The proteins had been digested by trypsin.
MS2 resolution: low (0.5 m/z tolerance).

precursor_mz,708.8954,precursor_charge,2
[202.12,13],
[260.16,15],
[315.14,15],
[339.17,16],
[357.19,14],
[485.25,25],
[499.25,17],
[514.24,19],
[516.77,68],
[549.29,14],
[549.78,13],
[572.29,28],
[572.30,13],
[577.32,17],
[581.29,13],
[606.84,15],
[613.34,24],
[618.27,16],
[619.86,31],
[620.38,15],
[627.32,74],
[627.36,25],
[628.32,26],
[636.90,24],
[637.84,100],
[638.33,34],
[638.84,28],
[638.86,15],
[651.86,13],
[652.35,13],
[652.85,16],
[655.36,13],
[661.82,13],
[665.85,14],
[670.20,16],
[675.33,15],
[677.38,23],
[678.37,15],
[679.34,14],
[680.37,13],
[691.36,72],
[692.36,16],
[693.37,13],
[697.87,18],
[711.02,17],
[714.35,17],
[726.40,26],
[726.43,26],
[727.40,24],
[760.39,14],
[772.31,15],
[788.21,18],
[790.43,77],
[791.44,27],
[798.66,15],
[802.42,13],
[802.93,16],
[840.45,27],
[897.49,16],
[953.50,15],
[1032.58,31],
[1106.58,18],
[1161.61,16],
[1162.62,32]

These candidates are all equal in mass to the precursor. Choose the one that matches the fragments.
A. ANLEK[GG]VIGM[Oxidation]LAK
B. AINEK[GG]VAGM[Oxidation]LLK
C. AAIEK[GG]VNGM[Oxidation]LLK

AAIEK[GG]VNGM[Oxidation]LLK, choice C.

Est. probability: 0.99
Ions assigned: 260.16 (y2 +LK) | 577.32 (y5 +GM[Oxidation]L) | 691.36 (y6 +N) | 790.43 (y7 +V) | 1032.58 (y8 +K[GG]) | 516.77 (y8^2+) | 1161.61 (y9 +E) | 581.29 (y9^2+) | 637.84 (y10^2+ +I) | 627.32 (b5) | 726.40 (b6 +V) | 840.45 (b7 +N) | 897.49 (b8 +G) | 357.19 (a4) | 692.36 (y6 isotope) | 791.44 (y7 isotope)